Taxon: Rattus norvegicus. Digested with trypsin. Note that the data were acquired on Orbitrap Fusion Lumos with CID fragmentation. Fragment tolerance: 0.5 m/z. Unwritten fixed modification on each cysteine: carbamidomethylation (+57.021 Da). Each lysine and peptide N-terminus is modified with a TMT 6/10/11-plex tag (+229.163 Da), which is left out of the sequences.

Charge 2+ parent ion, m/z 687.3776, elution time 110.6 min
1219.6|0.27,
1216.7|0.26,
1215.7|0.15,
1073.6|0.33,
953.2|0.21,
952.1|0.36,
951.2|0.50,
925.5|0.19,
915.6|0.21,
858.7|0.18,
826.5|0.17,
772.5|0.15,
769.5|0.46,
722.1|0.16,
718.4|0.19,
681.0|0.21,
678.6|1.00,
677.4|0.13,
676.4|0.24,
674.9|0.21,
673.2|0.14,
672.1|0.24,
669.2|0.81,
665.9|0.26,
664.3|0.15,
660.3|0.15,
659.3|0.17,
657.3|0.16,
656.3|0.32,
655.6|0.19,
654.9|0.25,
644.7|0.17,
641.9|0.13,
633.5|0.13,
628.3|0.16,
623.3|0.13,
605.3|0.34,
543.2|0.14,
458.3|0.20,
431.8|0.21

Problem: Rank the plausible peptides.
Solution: AGANIIGVNCR
Match probability: 99%

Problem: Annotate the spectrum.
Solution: 543.2 = b4; 605.3 = y5; 656.3 = b5; 657.3 = b5 M+1; 678.6 = p-H2O^2+; 718.4 = y6; 769.5 = b6; 826.5 = b7; 925.5 = b8; 1073.6 = y10

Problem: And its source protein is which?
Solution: S-methylmethionine--homocysteine S-methyltransferase BHMT2 (Bhmt2, Q68FT5), residues 199 to 209.

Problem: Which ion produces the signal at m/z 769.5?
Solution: That's b6 at m/z 769.5, in other words the first 6 residues (AGANII), charge 1+.

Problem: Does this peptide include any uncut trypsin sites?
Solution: No site was missed.